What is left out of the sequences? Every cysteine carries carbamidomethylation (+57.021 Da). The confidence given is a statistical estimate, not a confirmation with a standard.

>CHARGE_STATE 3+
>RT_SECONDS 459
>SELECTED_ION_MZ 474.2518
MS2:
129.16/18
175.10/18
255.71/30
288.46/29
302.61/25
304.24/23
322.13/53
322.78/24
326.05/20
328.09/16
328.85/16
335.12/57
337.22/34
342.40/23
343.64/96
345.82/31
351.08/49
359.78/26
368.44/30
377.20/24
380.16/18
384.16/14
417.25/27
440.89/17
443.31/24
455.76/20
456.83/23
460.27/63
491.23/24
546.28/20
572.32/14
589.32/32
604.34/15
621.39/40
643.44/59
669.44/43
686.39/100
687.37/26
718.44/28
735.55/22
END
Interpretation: KHNLQNPENK(carb)R
Estimated probability: 0.90
Elemental formula: C58H97N23O19
Theoretical neutral mass: 1419.7331 Da
Matched intensity: 37%
Backbone bonds with an ion: 6 of 10
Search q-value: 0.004
From protein: DM2 domain-containing protein (BK022_22630, A0A1S1P1F2)
Protein positions: 68-78
Protein's organism: Methylorubrum extorquens
Residues whose order the peaks leave open: K1-N3, L4-Q5, N9-K10
Fragment ions:
175.10 → y1
343.64 → y5 2+
368.44 → b6 2+
380.16 → b3
455.76 → y7-H2O 2+
460.27 → y3
572.32 → y4-NH3
589.32 → y4
604.34 → b5-NH3
621.39 → b5
686.39 → y5
687.37 → y5 M+1

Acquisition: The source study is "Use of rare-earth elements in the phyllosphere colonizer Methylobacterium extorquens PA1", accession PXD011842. Organism: Methylorubrum extorquens PA1. The sample: strain: PA1; material: bacterial cells. The protease used was trypsin. Instrument: Orbitrap Fusion; fragmentation: HCD. MS2 resolution: low (0.5 m/z tolerance).